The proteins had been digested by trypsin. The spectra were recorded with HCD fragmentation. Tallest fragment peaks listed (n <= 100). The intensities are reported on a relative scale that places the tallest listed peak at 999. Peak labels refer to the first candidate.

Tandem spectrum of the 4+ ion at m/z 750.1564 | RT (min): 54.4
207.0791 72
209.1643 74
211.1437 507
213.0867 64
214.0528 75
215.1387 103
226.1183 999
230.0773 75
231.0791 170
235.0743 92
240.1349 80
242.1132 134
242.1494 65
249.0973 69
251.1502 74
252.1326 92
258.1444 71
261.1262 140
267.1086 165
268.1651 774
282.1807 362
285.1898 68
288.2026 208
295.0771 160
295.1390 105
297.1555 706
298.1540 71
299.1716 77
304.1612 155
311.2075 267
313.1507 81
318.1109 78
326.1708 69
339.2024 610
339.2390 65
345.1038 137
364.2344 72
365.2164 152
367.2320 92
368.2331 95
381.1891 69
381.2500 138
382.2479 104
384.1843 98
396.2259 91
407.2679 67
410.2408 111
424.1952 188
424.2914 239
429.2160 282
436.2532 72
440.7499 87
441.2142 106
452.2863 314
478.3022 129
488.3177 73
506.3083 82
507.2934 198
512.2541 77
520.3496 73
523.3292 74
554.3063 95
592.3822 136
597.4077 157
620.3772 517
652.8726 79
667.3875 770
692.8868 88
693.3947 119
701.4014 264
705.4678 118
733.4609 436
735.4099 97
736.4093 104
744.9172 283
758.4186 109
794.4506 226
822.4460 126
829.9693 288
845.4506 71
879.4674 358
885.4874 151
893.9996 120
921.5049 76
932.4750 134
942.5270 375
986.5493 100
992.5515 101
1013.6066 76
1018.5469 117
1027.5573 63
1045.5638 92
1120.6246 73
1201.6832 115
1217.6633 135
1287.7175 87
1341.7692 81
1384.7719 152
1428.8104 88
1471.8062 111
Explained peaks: 304.1612 [y2], 554.3063 [y4], 667.3875 [y5], 879.4674 [y7], 652.8726 [y11 2+], 701.4014 [y12 2+], 744.9172 [y13 2+], 794.4506 [y14 2+], 829.9693 [y15 2+], 893.9996 [y16 2+], 942.5270 [y17 2+], 211.1437 [b2], 381.2500 [b4], 452.2863 [b5], 620.3772 [b7], 733.4609 [b8], 424.1952 [y3-NH3], 1018.5469 [y8-NH3], 1287.7175 [y11-NH3], 1384.7719 [y12-NH3], 692.8868 [y12-NH3 2+], 1471.8062 [y13-NH3], 736.4093 [y13-NH3 2+], 885.4874 [y16-NH3 2+], 424.2914 [a5], 592.3822 [a7], 705.4678 [a8], 226.1183 [GAP internal], 240.1349 [APA internal], 242.1132 [SPG internal], 242.1494 [LGA internal], 258.1444 [AVS internal], 268.1651 [PLG internal], 282.1807 [PAL internal], 295.1390 [SPQ-H2O internal], 297.1555 [PQA internal], 299.1716 [QAV internal], 313.1507 [SPQ internal], 326.1708 [PDL internal], 339.2024 [PLGA internal], 364.2344 [LLH internal], 367.2320 [PGLV internal], 384.1843 [SPQA internal], 396.2259 [PQAV internal], 429.2160 [PALM[Oxidation] internal], 436.2532 [PLGAP internal], 507.2934 [PLGAPA internal], 693.3947 [y12-NH3 2+ 13C]
Candidates:
  LPLGAPALM[Oxidation]M[Oxidation]SPQAVSPGLVRPDLLHER | almost certain
Modifications: oxidation on M9 and oxidation on M10
Elemental formula: C132H221N37O38S2
Precursor mass error: +0.8 ppm
Share of listed intensity explained: 69%
Bond coverage: 16 of 27
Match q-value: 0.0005
Neutral mass: 2996.596 Da
Stretches of unproven order: L1-P2, L3-G4, P6-A7, M9-S11, G18-R21, P22-D23, L25-H26, E27-R28